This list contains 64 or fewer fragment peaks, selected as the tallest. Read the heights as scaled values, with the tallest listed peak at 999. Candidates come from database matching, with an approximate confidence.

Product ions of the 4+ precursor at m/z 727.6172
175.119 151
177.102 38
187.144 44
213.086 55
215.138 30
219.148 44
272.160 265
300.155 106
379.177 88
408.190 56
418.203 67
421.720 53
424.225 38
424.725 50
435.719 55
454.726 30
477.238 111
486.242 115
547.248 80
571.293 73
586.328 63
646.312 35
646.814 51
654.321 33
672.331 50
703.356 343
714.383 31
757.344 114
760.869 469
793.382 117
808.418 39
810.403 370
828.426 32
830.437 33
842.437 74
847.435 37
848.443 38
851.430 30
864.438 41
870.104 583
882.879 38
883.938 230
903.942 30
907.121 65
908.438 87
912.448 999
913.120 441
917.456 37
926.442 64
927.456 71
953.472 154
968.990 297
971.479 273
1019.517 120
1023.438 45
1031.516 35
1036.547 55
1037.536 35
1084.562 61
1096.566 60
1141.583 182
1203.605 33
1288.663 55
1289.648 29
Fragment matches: 175.12 [y1], 187.14 [internal-IT-28], 215.14 [internal-IT], 272.16 [a2], 300.16 [b2], 379.18 [b6^2], 418.20 [y3], 435.72 [b7^2], 477.24 [b8-18^2], 486.24 [b8^2], 547.25 [y4], 571.29 [b10^2], 646.31 [y5], 646.81 [y10^2], 703.36 [y11^2], 757.34 [b6], 760.87 [y12^2], 793.38 [y6], 808.42 [b14^2], 810.40 [y13^2], 870.10 [y22^3], 883.94 [y14^2], 903.94 [y15-17^2], 912.45 [y15^2], 913.12 [y23^3], 953.47 [b8-18], 968.99 [y16^2], 971.48 [b8], 1019.52 [y17^2], 1023.44 [y8], 1084.56 [b9], 1141.58 [b10], 1288.66 [b11]
Best hit: (cam)-LEGERDITLGFVDLLRDDFVEQDR
Confidence: fair, 80%
Lower-ranked matches: LE(cam)GERDITLGFVDLLRDDFVEQDR, speculative, 5%
Same sequence; the site is what is uncertain.
Observed mass: 2906.440 Da

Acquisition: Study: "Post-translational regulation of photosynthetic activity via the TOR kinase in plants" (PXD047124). Sample from Nicotiana benthamiana. Sample details: material: leaf; treatment: AZD-8055 (TOR inhibitor); dose: 10 µM. The digesting enzyme was trypsin. Fragmentation was carried out by HCD, with Q Exactive as the instrument.